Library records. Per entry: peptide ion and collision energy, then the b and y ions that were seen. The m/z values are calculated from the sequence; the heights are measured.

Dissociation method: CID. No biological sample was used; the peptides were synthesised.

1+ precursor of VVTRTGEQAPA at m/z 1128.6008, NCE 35
456.293|50 = b4
557.341|50 = b5
614.362|60 = b6
673.315|30 = y7
743.405|1000 = b7
829.416|50 = y8
871.463|320 = b8
930.464|100 = y9
942.500|370 = b9
1029.532|20 = y10
1039.553|80 = b10

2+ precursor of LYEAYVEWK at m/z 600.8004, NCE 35
277.155|300 = b2
333.192|90 = y2
406.197|120 = b3
462.235|110 = y3
462.727|20 = y7^2
477.234|100 = b4
544.258|30 = y8^2
561.303|120 = y4
640.298|60 = b5
724.366|210 = y5
739.366|90 = b6
795.404|340 = y6
868.409|80 = b7
924.446|1000 = y7
1054.488|50 = b8
1087.510|50 = y8

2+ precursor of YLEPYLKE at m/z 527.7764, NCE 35
276.155|110 = y2
277.155|650 = b2
389.239|90 = y3
406.197|420 = b3
446.245|20 = y7^2
454.250|30 = b7^2
503.250|20 = b4
552.303|20 = y4
649.356|1000 = y5
666.313|20 = b5
778.398|920 = y6
779.397|510 = b6
891.482|50 = y7
907.492|70 = b7

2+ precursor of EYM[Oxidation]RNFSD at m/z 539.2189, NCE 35
221.077|1000 = y2
293.113|59 = b2
368.145|177 = y3
393.166|59 = y6^2
429.184|118 = b6^2
440.149|147 = b3
472.700|941 = b7^2
474.698|235 = y7^2
482.188|118 = y4
596.250|29 = b4
638.289|323 = y5
710.293|59 = b5
785.325|177 = y6
857.361|353 = b6
944.393|29 = b7

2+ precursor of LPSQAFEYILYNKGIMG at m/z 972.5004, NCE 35
377.185|10 = y4
426.235|40 = b4
448.239|10 = y8^2
497.272|100 = b5
504.781|30 = y9^2
505.280|150 = y5
586.313|20 = y10^2
619.323|310 = y6
644.340|130 = b6
724.368|30 = y12^2
759.887|10 = y13^2
773.383|230 = b7
782.387|690 = y7
784.411|140 = b13^2
812.922|680 = b14^2
867.432|50 = y15^2
869.464|870 = b15^2
895.471|710 = y8
915.958|190 = y16^2
934.984|350 = b16^2
936.446|690 = b8
1008.555|240 = y9
1049.530|1000 = b9
1162.614|670 = b10
1171.618|280 = y10
1300.661|170 = y11
1325.678|290 = b11
1439.721|120 = b12
1447.729|220 = y12
1518.766|90 = y13
1567.816|70 = b13
1624.837|60 = b14
1646.825|20 = y14
1733.857|40 = y15
1737.921|130 = b15

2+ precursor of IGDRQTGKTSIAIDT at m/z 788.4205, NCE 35
428.735|10 = b8^2
442.241|20 = b4
479.259|10 = b9^2
522.775|20 = b10^2
532.298|20 = y5
570.299|80 = b5
579.317|100 = b11^2
614.836|190 = b12^2
619.330|10 = y6
645.854|100 = y12^2
671.347|370 = b6
703.368|20 = y13^2
720.377|120 = y7
728.891|1000 = b14^2
731.878|40 = y14^2
856.464|140 = b8
957.511|40 = b9
1044.543|20 = b10
1157.627|100 = b11
1228.664|40 = b12

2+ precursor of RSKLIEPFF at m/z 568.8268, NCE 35
244.140|10 = b2
313.155|170 = y2
364.227|70 = b6^2
372.235|20 = b3
410.207|410 = y3
412.753|100 = b7^2
485.319|60 = b4
486.287|470 = b8^2
539.250|70 = y4
598.404|260 = b5
727.446|1000 = b6
824.499|20 = b7
971.567|20 = b8

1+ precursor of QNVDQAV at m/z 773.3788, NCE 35
342.177|122 = b3
432.209|41 = y4
457.204|163 = b4
531.277|82 = y5
585.263|469 = b5
645.320|20 = y6
656.300|1000 = b6

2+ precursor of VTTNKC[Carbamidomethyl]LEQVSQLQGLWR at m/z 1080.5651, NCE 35
361.198|60 = y2
416.214|20 = b4
474.282|20 = y3
531.304|240 = y4
544.309|40 = b5
630.816|10 = b11^2
659.362|250 = y5
672.357|10 = y11^2
704.340|60 = b6
728.899|10 = y12^2
772.446|300 = y6
815.417|20 = b14^2
817.424|100 = b7
872.962|170 = y14^2
900.505|200 = y7
929.983|130 = y15^2
946.466|180 = b8
980.507|210 = y16^2
987.537|1000 = y8
993.509|20 = b17^2
1031.031|110 = y17^2
1086.605|270 = y9
1173.593|290 = b10
1214.664|600 = y10
1260.625|60 = b11
1343.707|450 = y11
1388.684|100 = b12
1456.791|420 = y12
1501.768|140 = b13
1616.821|710 = y13
1629.827|180 = b14
1686.848|20 = b15
1744.916|60 = y14
1799.932|80 = b16
1858.959|10 = y15
1986.011|100 = b17

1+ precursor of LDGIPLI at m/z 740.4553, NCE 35
245.186|20 = y2
342.239|1000 = y3
399.224|40 = b4
496.277|50 = b5
512.344|30 = y5
609.361|240 = b6
627.371|60 = y6